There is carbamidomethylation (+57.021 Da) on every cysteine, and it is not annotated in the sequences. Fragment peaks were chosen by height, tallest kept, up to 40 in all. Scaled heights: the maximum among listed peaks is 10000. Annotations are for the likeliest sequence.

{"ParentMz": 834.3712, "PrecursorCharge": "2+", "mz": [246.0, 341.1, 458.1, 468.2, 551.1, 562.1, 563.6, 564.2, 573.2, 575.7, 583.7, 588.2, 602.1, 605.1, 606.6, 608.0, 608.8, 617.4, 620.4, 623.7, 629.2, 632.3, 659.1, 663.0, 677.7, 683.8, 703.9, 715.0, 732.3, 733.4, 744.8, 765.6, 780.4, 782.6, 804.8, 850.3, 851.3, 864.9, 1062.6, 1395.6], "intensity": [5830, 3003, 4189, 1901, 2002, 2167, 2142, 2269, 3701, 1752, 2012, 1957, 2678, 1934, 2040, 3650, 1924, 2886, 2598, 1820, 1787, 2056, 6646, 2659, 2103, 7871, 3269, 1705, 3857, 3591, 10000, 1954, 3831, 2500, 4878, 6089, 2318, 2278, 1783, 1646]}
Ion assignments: y4 458.1, y5 +D 573.2, b5 588.2, y11-H2O++ 632.3, a2 246.0
Assignment: CLLNSTNYEDGEPR (high)
Chemical formula: C68H106N20O27S; Calculated monoisotopic mass: 1666.7257 Da; Share of listed intensity explained: 14%; Bond coverage: 3 of 13; Protein: Methionine synthase (Tery_1073, Q116Y2); Residues: 434-447; Taxon: Trichodesmium erythraeum

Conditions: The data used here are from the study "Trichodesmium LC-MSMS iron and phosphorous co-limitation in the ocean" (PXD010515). The specimen is from Trichodesmium erythraeum IMS101. Recorded for this sample: strain: IMS101. Proteolysis was carried out with trypsin. Acquisition was done on Orbitrap Fusion. The fragment scans are low resolution (about ±0.5 m/z).